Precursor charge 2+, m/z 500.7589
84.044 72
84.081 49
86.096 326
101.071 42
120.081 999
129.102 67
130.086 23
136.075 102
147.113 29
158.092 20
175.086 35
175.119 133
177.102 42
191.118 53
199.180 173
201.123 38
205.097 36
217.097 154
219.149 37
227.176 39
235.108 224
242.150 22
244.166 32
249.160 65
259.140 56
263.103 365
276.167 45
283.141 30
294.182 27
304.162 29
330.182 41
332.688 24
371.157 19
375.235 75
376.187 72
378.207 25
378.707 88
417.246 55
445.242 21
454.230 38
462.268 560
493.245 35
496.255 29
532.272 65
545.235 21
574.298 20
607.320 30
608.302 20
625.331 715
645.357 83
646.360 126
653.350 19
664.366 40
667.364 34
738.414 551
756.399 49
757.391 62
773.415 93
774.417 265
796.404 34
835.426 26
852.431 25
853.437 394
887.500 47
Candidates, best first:
- FDLYSVTR - 99%
Calculated monoisotopic mass: 999.5025 Da
Precursor mass error: +0.7 ppm
Intensity explained: 67%
Protein: Protein kinase domain-containing protein (KIW84_041996, A0A9D4XA35)
Location: 197-204
Precursor neutral mass: 999.503 Da
Order taken from the database: none
Explained peaks:
84.044 72 ?
84.081 49 ?
86.096 326 L/I immonium
101.071 42 ?
120.081 999 F immonium
129.102 67 ?
130.086 23 ?
136.075 102 Y immonium
147.113 29 ?
158.092 20 y1-NH3
175.086 35 ?
175.119 133 y1
177.102 42 ?
191.118 53 ?
199.180 173 ?
201.123 38 int(VT)
205.097 36 ?
217.097 154 ?
219.149 37 ?
227.176 39 ?
235.108 224 a2
242.150 22 ?
244.166 32 ?
249.160 65 ?
259.140 56 y2-NH3
263.103 365 b2
276.167 45 y2
283.141 30 ?
294.182 27 ?
304.162 29 y5-H2O(2+)
330.182 41 ?
332.688 24 ?
371.157 19 ?
375.235 75 y3
376.187 72 b3
378.207 25 ?
378.707 88 ?
417.246 55 ?
445.242 21 y4-NH3
454.230 38 ?
462.268 560 y4
493.245 35 ?
496.255 29 ?
532.272 65 ?
545.235 21 ?
574.298 20 ?
607.320 30 y5-H2O
608.302 20 y5-NH3
625.331 715 y5
645.357 83 ?
646.360 126 ?
653.350 19 ?
664.366 40 ?
667.364 34 ?
738.414 551 y6
756.399 49 ?
757.391 62 ?
773.415 93 ?
774.417 265 ?
796.404 34 ?
835.426 26 y7-H2O
852.431 25 ?
853.437 394 y7
887.500 47 ?
Likely co-fragmented peptide: LLQLDIER (2+, m/z 500.30): 227.176 b2; 417.246 y3; 532.272 y4; 645.357 y5; 773.415 y6

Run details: The material is from Lathyrus oleraceus. Proteolytic enzyme: trypsin. Data were collected on Orbitrap Eclipse.